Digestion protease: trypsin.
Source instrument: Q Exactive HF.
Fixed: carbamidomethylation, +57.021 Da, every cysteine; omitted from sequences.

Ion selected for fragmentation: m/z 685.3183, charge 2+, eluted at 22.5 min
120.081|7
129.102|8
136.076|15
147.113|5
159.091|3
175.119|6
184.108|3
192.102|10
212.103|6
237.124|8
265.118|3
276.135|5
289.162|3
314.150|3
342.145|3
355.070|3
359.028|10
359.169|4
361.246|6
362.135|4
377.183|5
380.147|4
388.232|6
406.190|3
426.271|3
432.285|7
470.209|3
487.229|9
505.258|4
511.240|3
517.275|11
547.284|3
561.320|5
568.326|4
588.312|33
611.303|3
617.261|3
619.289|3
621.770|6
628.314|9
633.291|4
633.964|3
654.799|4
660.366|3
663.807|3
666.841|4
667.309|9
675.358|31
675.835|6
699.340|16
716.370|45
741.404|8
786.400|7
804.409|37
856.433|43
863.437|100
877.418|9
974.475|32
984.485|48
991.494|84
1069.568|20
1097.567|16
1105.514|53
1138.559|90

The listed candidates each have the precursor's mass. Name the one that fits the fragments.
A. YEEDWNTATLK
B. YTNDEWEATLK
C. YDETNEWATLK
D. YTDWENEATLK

Answer: D (YTDWENEATLK).

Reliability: 0.99
Peak annotations:
y9 1105.514
y7 804.409
y6 675.358
imm. Y 136.076
y8-NH3++ 487.229
y1-H2O 129.102
a2 237.124
y7-H2O 786.400
y4 432.285
y3 361.246
y5 561.320
y1 147.113
b3 380.147
b3-H2O 362.135
imm. W 159.091
b2 265.118